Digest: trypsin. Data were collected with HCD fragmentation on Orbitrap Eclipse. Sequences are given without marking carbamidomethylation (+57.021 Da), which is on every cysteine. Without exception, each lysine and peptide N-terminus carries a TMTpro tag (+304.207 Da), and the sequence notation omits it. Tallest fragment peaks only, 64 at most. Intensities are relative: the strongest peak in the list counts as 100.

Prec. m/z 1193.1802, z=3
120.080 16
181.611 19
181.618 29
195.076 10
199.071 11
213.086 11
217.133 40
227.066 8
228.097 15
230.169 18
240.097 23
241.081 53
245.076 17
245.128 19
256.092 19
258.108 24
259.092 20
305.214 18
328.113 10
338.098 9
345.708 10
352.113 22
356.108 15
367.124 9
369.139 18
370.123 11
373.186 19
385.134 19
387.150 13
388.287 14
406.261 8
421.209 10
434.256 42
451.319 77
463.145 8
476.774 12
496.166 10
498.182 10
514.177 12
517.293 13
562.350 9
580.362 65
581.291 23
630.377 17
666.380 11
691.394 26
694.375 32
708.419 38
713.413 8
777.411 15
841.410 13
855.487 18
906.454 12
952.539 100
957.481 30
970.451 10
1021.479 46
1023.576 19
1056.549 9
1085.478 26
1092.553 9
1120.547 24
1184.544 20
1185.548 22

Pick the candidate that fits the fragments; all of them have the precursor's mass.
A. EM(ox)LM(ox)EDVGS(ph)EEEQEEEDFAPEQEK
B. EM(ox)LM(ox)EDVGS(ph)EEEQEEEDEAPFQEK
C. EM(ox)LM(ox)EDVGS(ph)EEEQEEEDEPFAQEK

Candidate B.

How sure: 0.99
What each peak is: F immonium = 120.080, int PF-CO = 217.133, int ED-H2O = 227.066, int EQ-H2O = 240.097, int EE-H2O = 241.081, int ED = 245.076, int PF = 245.128, int EQ = 258.108, int EE = 259.092, tag ion = 305.214, y3-H2O++ = 345.708, int EEQ-H2O = 369.139, int PFQ = 373.186, int EEQ = 387.150, a1 = 406.261, b1 = 434.256, y1 = 451.319, y5++ = 476.774, b2-CH4SO = 517.293, y2-H2O = 562.350, y2 = 580.362, b2 = 581.291, b3-CH4SO = 630.377, a3 = 666.380, y3-NH3 = 691.394, b3 = 694.375, y3 = 708.419, b4-CH4SO = 777.411, b4 = 841.410, y4 = 855.487, b5-CH4SO = 906.454, y5 = 952.539, b5 = 970.451, b6-CH4SO = 1021.479, y6 = 1023.576, b6 = 1085.478, b7-CH4SO = 1120.547, b7 = 1184.544, b7 M+1 = 1185.548